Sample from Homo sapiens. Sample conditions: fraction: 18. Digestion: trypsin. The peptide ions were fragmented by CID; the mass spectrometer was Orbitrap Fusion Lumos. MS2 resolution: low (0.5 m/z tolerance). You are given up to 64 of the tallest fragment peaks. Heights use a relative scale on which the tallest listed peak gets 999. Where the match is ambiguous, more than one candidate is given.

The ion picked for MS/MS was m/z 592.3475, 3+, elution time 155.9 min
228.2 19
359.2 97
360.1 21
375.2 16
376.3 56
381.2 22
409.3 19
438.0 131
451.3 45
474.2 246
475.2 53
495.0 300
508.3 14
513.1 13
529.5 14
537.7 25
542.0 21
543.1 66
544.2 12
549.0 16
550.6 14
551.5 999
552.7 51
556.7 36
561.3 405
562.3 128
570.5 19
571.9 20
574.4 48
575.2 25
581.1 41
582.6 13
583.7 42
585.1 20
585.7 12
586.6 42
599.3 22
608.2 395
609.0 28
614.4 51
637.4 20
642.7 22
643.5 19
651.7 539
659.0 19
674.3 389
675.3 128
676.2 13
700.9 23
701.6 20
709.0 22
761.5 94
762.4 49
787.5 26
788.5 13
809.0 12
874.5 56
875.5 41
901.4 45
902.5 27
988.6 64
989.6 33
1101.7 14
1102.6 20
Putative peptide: (+229.16)-LSALFINLISDPSR - confident
Molecular formula: C78[13C]4H136N19[15N]O23
Theoretical neutral mass: 1774.0192 Da
Precursor mass error: +0.8 ppm
Explained intensity: 82%
Bond coverage: 8 of 13
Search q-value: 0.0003
Protein match: Serine/threonine-protein phosphatase 4 regulatory subunit 1 (PPP4R1, Q8TF05)
Protein positions: 292-305
Explained peaks: 359.2 -> y3+, 360.1 -> y3+ 13C, 438.0 -> b6++, 451.3 -> y8++, 474.2 -> y4+, 475.2 -> y4+ 13C, 495.0 -> b7++, 551.5 -> b8++, 561.3 -> y5+, 562.3 -> y5+ 13C, 608.2 -> b9++, 614.4 -> b4+, 651.7 -> b10++, 674.3 -> y6+, 675.3 -> y6+ 13C, 709.0 -> b11++, 761.5 -> b5+, 762.4 -> b5+ 13C, 787.5 -> y7+, 788.5 -> y7+ 13C, 874.5 -> b6+, 901.4 -> y8+, 902.5 -> y8+ 13C, 988.6 -> b7+, 989.6 -> b7+ 13C, 1101.7 -> b8+